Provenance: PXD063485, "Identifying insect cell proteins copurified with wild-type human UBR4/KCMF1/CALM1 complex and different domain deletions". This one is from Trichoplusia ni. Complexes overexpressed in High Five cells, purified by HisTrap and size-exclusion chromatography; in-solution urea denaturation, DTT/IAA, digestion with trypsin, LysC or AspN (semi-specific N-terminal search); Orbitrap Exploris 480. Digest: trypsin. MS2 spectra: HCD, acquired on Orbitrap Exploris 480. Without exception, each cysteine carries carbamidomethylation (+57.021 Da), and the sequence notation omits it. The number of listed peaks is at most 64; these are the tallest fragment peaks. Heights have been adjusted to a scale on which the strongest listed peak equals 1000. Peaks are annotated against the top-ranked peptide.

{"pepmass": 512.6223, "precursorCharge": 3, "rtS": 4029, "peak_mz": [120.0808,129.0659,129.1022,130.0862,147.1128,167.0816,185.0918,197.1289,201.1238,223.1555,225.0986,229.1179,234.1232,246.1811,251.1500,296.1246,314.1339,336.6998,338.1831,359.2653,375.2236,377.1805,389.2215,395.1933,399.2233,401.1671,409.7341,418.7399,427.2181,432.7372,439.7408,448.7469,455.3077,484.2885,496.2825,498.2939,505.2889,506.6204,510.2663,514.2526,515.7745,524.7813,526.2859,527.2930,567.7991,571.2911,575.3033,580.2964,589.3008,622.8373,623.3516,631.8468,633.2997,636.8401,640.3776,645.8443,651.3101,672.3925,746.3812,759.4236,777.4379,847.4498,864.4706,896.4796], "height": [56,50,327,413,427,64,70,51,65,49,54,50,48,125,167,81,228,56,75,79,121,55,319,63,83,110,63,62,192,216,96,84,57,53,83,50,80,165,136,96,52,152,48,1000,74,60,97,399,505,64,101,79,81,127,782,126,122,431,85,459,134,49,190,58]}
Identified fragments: 147.1128 = y(1)+; 246.1811 = y(2)+; 359.2653 = y(3)+; 672.3925 = y(6)+; 336.6998 = y(6)++; 759.4236 = y(7)+; 896.4796 = y(8)+; 448.7469 = y(8)++; 505.2889 = y(9)++; 527.2930 = b(4)+; 640.3776 = b(5)+; 777.4379 = b(6)+; 389.2215 = b(6)++; 864.4706 = b(7)+; 432.7372 = b(7)++; 524.7813 = b(9)++; 589.3008 = b(10)++; 645.8443 = b(11)++; 129.1022 = y(1)-H2O+; 130.0862 = y(1)-NH3+; 439.7408 = y(8)-H2O++; 496.2825 = y(9)-H2O++; 510.2663 = b(4)-NH3+; 623.3516 = b(5)-NH3+; 847.4498 = b(7)-NH3+; 515.7745 = b(9)-H2O++; 580.2964 = b(10)-H2O++; 636.8401 = b(11)-H2O++; 506.6204 = precursor-H2O+++; 167.0816 = SP-H2O internal; 185.0918 = SP internal; 201.1238 = ID-CO internal; 223.1555 = LH-CO internal; 225.0986 = HS internal; 229.1179 = ID internal; 251.1500 = LH internal; 296.1246 = PSE-H2O internal; 314.1339 = PSE internal; 338.1831 = LHS internal; 401.1671 = SPSE internal; 427.2181 = PSEI internal; 526.2859 = PSEIV internal
Possible sequences: {"[Carbamyl]-RVIDLHSPSEIVK": 0.85}
PTMs: carbamylation on the N-terminus | Mass error: -1.1 ppm | Explained intensity: 84% | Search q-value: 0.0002 | Organism: Trichoplusia ni | Neutral mass: 1534.845 Da